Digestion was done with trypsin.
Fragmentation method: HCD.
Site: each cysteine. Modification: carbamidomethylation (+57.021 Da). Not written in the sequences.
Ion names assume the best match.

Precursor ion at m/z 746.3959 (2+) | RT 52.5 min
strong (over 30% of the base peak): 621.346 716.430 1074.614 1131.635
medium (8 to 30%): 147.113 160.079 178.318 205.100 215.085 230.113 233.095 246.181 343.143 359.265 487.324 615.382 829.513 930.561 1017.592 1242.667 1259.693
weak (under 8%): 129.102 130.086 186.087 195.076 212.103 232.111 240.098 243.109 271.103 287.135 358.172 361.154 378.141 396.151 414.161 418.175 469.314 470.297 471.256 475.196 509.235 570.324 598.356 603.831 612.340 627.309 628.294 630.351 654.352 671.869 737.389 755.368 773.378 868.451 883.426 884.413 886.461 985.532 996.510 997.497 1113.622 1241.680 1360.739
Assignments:
y1 +K	147.113
y2 +V	246.181
y3 +L	359.265
y4 +Q	487.324
y5 +Q	615.382
y6 +T	716.430
y7 +L	829.513
y8 +T	930.561
y9 +S	1017.592
y10 +G	1074.614
y11 +G	1131.635
y12 +Q	1259.693
y12++	630.351
y13 +T	1360.739
b2 +MT	233.095
b3 +Q	361.154
b4 +G	418.175
b5 +G	475.196
y1-H2O	129.102
y1-NH3	130.086
y4-H2O	469.314
y4-NH3	470.297
y5-NH3	598.356
y11-H2O	1113.622
y12-H2O	1241.680
y12-NH3	1242.667
y12-H2O++	621.346
y13-H2O++	671.869
b2-H2O	215.085
b3-H2O	343.143
a2	205.100
parent-H2O++	737.389
int QG	186.087
int TQ-H2O	212.103
int TQ	230.113
int QGG	243.109
int TQG	287.135
int TQQ	358.172
int LTQQ	471.256
Putative peptide: MTQGGSTLTQQLVK
How sure: 0.99
Modifications: none | Error: +0.6 ppm | Explained intensity: 83% | Neutral mass: 1490.777 Da